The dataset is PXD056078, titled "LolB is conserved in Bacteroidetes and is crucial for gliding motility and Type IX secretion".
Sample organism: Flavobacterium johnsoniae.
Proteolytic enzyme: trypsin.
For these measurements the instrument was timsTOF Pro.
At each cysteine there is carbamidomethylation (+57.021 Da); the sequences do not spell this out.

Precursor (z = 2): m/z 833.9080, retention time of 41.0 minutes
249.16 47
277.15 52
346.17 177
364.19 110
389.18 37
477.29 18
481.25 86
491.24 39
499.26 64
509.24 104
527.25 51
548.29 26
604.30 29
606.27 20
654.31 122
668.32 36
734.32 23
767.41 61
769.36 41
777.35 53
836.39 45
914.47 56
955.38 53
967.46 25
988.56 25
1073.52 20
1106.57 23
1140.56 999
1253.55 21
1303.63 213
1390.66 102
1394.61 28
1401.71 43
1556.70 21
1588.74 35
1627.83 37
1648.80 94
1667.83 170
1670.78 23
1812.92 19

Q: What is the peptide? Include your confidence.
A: {"IYSYPEFLYEQSK": "confident"}

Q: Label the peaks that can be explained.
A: 249.16 (a2), 277.15 (b2), 346.17 (b3-18), 364.19 (b3), 491.24 (y4), 499.26 (a4), 509.24 (b4-18), 527.25 (b4), 654.31 (y5), 777.35 (y12(2+)), 914.47 (y7), 1140.56 (y9), 1303.63 (y10), 1390.66 (y11)

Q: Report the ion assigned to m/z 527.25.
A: The signal at m/z 527.25 is annotated b4: the first 4 residues (IYSY), charge 1+.

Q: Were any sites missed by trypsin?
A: Zero missed sites.